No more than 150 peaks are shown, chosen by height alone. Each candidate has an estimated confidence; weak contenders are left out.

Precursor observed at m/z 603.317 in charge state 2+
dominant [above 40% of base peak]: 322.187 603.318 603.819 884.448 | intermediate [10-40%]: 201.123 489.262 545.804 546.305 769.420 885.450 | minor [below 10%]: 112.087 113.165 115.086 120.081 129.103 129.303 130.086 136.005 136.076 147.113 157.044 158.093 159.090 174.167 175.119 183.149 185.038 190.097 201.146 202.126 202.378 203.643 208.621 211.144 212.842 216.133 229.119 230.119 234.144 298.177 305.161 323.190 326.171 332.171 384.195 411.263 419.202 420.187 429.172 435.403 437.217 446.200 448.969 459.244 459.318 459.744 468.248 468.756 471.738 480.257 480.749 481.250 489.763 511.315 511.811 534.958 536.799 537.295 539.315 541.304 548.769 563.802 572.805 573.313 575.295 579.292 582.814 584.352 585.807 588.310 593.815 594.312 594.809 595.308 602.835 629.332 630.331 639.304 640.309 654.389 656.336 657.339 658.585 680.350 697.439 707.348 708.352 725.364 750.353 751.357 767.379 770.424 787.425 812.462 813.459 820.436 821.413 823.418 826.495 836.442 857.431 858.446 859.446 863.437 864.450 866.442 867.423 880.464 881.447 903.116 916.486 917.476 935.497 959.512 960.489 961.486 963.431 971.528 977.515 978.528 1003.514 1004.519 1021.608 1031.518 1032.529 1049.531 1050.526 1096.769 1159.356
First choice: DIPISSRDFR [99%]
PTMs: none
Chemical formula: C52H84N16O17
Calculated mass: 1204.6200 Da
Share of listed intensity explained: 90%
Bonds covered: 8 of 9
Observed mass: 1204.619 Da
Order not fixed by the main ion series: S6-R7
Peaks accounted for: y1 175.119, y2 322.187, y3 437.217, y5 680.350, y6 767.379, y6^2+ 384.195, y7 880.464, y8 977.515, y8^2+ 489.262, y9^2+ 545.804, b2 229.119, b3 326.171, b7 769.420, b8 884.448, b9 1031.518, y1-NH3 158.093, y2-NH3 305.161, y3-H2O 419.202, y3-NH3 420.187, y6-NH3 750.353, y7-NH3 863.437, y8-H2O 959.512, y8-NH3 960.489, y8-H2O^2+ 480.257, y8-NH3^2+ 480.749, y9-H2O^2+ 536.799, y9-NH3^2+ 537.295, b8-H2O 866.442, b8-NH3 867.423, a2 201.123, a3 298.177, p-H2O^2+ 594.312, p^2+ 603.318, internal-IP-CO 183.149, internal-IP 211.144, internal-IPIS 411.263, internal-SSRD 446.200, internal-PISSRD 656.336, Imm-R-NH3 112.087, Imm-F 120.081, a2 13C 202.126, b2 13C 230.119, y2 13C 323.190, y8-NH3^2+ 13C 481.250, y8^2+ 13C 489.763, y9^2+ 13C 546.305, p-H2O^2+ 13C 594.809, p-H2O^2+ 13C2 595.308, p^2+ 13C 603.819, internal-PISSRD 13C 657.339, y6-NH3 13C 751.357, b7 13C 770.424, b8 13C 885.450, y8-NH3 13C 961.486, b9 13C 1032.529

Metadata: Experimental condition: run type: standard. Method used for fragmentation: HCD. Material: synthetic peptides.